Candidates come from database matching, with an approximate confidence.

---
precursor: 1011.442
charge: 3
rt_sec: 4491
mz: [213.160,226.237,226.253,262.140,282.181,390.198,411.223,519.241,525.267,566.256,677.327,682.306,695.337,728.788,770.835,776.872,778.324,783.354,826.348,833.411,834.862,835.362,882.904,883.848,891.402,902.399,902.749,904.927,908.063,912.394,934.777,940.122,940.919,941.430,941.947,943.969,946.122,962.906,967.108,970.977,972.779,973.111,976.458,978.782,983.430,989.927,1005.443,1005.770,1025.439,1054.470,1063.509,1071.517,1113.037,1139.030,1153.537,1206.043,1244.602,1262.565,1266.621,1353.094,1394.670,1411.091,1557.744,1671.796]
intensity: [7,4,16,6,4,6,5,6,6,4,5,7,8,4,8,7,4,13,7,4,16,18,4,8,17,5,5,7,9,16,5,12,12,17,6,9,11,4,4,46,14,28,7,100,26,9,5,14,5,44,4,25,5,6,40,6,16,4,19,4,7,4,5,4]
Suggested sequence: IVS(+79.97)ENST(+79.97)PVHHNYQIVAAETYEQDK
Confidence: 0.45
Not ruled out: LVS(+79.97)ENST(+79.97)PVHHNYQIVAAETYEQDK - 0.45
I/L variants: identical fragment masses.
Fragment assignments (best match): 213.160 b2, 262.140 y2, 282.181 b3-H3PO4, 390.198 y3, 411.223 b4-H3PO4, 519.241 y4, 525.267 b5-H3PO4, 682.306 y5, 770.835 b13-H3PO4++, 783.354 y6, 834.862 b14-H3PO4++, 835.362 b14-H3PO4++ isotope, 883.848 b14++, 891.402 b15-H3PO4++, 904.927 y15++, 912.394 y7, 976.458 b17-H3PO4++, 978.782 precursor-H3PO4+++, 983.430 y8, 989.927 b16++, 1005.443 precursor-H2O+++, 1005.770 precursor-NH3+++, 1025.439 b17++, 1054.470 y9, 1071.517 y18++, 1113.037 y19-H3PO4++, 1153.537 y10, 1262.565 y21++, 1266.621 y11, 1394.670 y12, 1557.744 y13, 1671.796 y14

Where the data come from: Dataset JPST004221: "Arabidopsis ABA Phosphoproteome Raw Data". The sample analysed here came from Arabidopsis thaliana. Recorded for this sample: strain: Col-0; genotype: wild type; material: root; treatment: abscisic acid (ABA); dose: 50 µM; time: 0 min; extract: phosphopeptide enrichment (HAMMOC). The digestion used trypsin. Acquisition: HCD on Q Exactive.